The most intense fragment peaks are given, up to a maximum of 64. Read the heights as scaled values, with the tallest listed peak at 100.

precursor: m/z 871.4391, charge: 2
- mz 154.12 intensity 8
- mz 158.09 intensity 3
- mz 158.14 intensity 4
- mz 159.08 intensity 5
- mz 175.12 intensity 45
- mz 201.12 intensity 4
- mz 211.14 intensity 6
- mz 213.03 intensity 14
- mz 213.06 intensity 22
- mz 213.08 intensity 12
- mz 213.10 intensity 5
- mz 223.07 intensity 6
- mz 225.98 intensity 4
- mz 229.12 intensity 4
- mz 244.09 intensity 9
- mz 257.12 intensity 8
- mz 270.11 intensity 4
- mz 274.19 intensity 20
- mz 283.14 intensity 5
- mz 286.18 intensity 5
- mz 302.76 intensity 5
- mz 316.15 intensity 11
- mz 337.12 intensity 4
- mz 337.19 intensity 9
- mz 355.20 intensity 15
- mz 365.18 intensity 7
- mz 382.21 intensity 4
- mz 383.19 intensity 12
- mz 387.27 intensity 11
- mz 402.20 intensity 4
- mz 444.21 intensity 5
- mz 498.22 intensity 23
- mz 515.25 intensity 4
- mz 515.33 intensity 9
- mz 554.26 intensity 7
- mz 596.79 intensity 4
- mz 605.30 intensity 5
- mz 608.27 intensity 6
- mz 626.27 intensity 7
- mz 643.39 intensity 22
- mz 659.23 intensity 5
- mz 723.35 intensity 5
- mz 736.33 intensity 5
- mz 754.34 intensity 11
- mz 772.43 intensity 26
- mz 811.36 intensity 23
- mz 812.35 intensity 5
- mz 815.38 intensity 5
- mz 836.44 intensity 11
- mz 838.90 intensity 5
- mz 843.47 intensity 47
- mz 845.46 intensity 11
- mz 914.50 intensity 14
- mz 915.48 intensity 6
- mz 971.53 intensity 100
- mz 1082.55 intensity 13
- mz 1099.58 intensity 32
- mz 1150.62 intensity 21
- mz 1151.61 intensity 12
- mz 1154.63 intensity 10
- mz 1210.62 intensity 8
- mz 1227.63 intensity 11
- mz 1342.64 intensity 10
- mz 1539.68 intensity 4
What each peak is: 175.12 [y1 +R], 274.19 [y2 +V], 387.27 [y3 +L], 515.33 [y4 +Q], 643.39 [y5 +Q], 772.43 [y6 +E], 843.47 [y7 +A], 914.50 [y8 +A], 971.53 [y9 +G], 1099.58 [y10 +Q], 1227.63 [y11 +Q], 515.25 [b5], 158.09 [y1-17], 1082.55 [y10-17], 1210.62 [y11-17], 270.11 [b3-17], 382.21 [b4-18], 383.19 [b4-17], 498.22 [b5-17], 626.27 [b6-17], 754.34 [b7-17], 811.36 [b8-17], 159.08 [internal AS], 201.12 [internal SL], 229.12 [internal LD], 244.09 [internal DQ], 257.12 [internal QQ], 316.15 [internal SLD], 444.21 [internal SLDQ]
Best match: QASLDQQGAAEQQLVR (99%)
Mods: none; Theoretical neutral mass: 1740.8755 Da; Precursor error: -6.8 ppm; Intensity explained: 64%; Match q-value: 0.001; Protein's organism: Chlamydomonas reinhardtii; Order not fixed by the main ion series: Q1-D5

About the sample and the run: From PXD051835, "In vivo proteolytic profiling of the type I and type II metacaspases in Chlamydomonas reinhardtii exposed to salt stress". Material from Chlamydomonas reinhardtii was analysed. Recorded for this sample: material: cells; extract: N-terminal peptides enriched by strong cation exchange; mix: wild type (light label) and metacaspase mutant (heavy label). Digested with trypsin. Instrument: Q Exactive HF, HCD.